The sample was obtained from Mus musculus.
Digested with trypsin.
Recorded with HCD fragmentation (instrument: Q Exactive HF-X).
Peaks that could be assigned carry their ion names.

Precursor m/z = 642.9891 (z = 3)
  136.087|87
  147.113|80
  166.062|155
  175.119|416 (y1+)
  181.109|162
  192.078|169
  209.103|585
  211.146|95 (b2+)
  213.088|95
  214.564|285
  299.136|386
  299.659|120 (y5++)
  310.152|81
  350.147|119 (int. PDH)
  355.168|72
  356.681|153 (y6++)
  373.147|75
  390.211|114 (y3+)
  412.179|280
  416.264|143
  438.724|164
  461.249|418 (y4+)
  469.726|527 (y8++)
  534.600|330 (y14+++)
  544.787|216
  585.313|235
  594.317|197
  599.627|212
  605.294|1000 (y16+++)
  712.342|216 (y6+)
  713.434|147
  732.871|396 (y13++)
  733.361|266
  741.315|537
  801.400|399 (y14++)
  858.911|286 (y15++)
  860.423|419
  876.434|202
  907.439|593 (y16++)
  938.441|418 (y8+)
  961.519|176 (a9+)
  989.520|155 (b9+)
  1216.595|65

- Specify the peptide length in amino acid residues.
  Number of residues: 17.

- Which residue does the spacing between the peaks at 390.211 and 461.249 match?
  Gap of 71.038 observed, consistent with residue mass 71.037 for alanine (A).

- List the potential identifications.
  IPDHPRSSVPENHAQSR (prob. 99%)